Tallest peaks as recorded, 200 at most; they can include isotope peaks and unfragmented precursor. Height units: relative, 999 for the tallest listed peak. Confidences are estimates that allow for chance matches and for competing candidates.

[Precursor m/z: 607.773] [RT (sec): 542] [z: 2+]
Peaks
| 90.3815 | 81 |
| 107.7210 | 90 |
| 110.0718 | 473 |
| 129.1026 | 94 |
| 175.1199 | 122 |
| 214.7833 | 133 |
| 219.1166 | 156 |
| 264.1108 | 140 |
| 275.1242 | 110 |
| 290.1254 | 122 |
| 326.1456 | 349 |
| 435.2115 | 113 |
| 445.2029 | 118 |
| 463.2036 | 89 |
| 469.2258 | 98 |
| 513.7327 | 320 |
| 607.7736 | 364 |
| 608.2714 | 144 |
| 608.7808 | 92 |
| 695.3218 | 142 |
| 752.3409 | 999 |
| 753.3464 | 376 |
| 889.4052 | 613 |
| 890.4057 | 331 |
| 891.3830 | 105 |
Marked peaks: 110.0718 is Imm-H; 175.1199 is y1; 275.1242 is int(HH); 326.1456 is b3; 435.2115 is a4; 445.2029 is y7^2; 463.2036 is b4; 469.2258 is y3; 513.7327 is y8^2; 607.7736 is parent^2; 608.2714 is parent^2 13C; 695.3218 is y5; 752.3409 is y6; 753.3464 is y6 13C; 889.4052 is y7; 890.4057 is y7 13C; 891.3830 is b8-H2O
Match: STHHGPEYMR, probability 99%
Modifications: none
Cleavages seen: 6 of 9
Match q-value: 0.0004
Species: Homo sapiens
Neutral mass: 1213.531 Da
Cleavage: one end was not made by the enzyme
Order not shown by the fragments: S1-T2, P6-E7, Y8-M9

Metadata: In terms of species, the sample is from Homo sapiens. Plasma depleted of six abundant proteins (Hu6 affinity cartridge), short SDS-PAGE migration, single band excised, trypsin digestion, label-free LC-MS/MS on Q Exactive HF. Digestion of the proteins employed trypsin. The instrument used was Q Exactive HF.